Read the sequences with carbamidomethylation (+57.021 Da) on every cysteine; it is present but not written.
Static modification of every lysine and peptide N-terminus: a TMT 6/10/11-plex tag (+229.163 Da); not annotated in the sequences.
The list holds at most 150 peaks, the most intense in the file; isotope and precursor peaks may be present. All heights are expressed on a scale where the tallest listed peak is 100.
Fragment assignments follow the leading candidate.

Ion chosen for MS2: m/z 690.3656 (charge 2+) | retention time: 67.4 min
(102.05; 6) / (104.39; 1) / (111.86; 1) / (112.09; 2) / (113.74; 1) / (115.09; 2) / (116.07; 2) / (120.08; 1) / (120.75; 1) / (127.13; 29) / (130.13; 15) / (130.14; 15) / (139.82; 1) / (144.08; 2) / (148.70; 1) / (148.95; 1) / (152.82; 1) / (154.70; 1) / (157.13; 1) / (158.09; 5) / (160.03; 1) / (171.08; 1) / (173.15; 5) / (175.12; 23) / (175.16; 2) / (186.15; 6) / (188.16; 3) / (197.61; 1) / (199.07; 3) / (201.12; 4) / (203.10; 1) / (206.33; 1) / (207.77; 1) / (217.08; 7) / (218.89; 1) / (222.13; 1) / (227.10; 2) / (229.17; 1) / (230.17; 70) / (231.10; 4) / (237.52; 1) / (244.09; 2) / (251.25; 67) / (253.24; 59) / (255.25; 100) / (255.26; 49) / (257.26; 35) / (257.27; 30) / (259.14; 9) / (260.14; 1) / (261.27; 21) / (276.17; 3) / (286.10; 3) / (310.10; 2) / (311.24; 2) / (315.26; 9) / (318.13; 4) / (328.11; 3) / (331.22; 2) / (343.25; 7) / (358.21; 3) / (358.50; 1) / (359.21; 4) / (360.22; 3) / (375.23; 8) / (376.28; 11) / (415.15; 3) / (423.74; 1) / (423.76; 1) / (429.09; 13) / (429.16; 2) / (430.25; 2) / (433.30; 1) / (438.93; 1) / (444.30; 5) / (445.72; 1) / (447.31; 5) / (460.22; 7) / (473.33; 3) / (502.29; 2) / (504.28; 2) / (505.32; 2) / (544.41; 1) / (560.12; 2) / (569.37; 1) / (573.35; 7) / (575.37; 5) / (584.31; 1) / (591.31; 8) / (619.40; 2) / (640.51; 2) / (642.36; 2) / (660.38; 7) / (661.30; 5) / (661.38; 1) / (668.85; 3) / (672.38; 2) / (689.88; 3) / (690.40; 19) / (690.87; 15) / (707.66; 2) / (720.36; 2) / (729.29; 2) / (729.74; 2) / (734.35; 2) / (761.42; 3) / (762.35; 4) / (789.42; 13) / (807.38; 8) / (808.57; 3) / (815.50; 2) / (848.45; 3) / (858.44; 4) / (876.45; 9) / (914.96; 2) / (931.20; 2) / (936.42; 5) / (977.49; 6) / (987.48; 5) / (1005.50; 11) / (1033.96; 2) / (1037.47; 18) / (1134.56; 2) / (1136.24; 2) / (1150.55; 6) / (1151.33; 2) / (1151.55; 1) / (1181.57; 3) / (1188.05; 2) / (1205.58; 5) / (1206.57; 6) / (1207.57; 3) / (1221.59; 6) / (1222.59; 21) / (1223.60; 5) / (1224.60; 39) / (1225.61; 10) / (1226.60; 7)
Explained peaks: 175.12 = y1+ +R, 276.17 = y2+ +T, 375.23 = y3+ +V, 504.28 = y4+ +E, 591.31 = y5+ +S, 720.36 = y6+ +E, 807.38 = y7+ +S, 936.42 = y8+ +E, 1037.47 = y9+ +T, 343.25 = b1+ +I, 444.30 = b2+ +T, 573.35 = b3+ +E, 660.38 = b4+ +S, 789.42 = b5+ +E, 876.45 = b6+ +S, 1005.50 = b7+ +E, 158.09 = y1-NH3+, 259.14 = y2-NH3+, 358.21 = y3-NH3+, 642.36 = b4-H2O+, 858.44 = b6-H2O+, 987.48 = b7-H2O+, 315.26 = a1+, 761.42 = a5+, 102.05 = immonium E, 112.09 = immonium R-NH3, 230.17 = cleaved tag, 127.13 = tag reporter, 130.13 = tag reporter, 130.14 = tag reporter, 260.14 = y2-NH3+ isotope, 661.38 = b4+ isotope
Best match: ITESESEVTR (99%)
Modified residues: only the fixed ones; Monoisotopic mass: 1378.7143 Da; Explained intensity: 31%; Bond coverage: 9 of 9; Order not fixed by the main ion series: none

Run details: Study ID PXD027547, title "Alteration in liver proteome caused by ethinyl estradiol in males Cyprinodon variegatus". The sample is from Cyprinodon variegatus. The sample: run type: fraction series; material: liver; sex: male; TMT mix: 5 ethinyl estradiol 100 ng/L pools and 5 solvent control (DMSO) pools; time: 7 days exposure. Enzymatic digestion was performed using trypsin. Tandem mass spectra were obtained on LTQ Orbitrap Elite.